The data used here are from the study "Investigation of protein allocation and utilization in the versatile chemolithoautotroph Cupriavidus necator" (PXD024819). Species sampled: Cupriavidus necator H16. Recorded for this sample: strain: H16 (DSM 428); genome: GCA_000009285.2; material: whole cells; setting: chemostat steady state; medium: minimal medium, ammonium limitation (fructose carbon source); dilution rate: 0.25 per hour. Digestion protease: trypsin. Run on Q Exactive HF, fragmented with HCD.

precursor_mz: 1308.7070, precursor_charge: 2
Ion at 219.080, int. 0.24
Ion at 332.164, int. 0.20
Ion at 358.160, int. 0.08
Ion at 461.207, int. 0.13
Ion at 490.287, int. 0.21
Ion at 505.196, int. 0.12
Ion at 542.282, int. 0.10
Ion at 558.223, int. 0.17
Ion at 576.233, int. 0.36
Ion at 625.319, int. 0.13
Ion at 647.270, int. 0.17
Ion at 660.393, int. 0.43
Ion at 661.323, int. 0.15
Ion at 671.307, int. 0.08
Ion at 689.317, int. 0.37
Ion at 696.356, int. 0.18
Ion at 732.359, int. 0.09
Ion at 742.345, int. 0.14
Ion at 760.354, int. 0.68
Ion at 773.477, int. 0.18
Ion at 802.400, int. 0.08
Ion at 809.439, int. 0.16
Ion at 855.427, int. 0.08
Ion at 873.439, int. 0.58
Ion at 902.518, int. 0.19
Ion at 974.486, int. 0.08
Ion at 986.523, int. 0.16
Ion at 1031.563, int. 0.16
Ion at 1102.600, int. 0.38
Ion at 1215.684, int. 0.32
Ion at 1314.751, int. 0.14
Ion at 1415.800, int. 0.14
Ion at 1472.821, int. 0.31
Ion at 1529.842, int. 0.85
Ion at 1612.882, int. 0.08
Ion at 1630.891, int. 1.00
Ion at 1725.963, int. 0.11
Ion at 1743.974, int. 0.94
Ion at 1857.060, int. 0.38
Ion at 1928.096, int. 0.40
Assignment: AM[Oxidation]LEDIAILTGGTVIAEEIGLTLEK, probability 0.99
PTMs: oxidation on M2; Mass error: +0.6 ppm; Bonds covered: 19 of 24; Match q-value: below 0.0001; Observed mass: 2615.399 Da; Order not fixed by the main ion series: A1-M2, G20-L21, T22-K25
Assigned peaks:
y4	490.287
y6	660.393
y7	773.477
y8	902.518
y9	1031.563
y10	1102.600
y11	1215.684
y12	1314.751
y13	1415.800
y14	1472.821
y15	1529.842
y16	1630.891
y17	1743.974
y18	1857.060
y19	1928.096
b2	219.080
b3	332.164
b4	461.207
b5	576.233
b6	689.317
b7	760.354
b8	873.439
b9	986.523
y16-18	1612.882
y17-18	1725.963
b5-18	558.223
b6-64	625.319
b6-18	671.307
b7-64	696.356
b7-18	742.345
b8-64	809.439
b8-18	855.427
a6	661.323
a7	732.359
internal LED	358.160
internal M[Oxidation]LED	505.196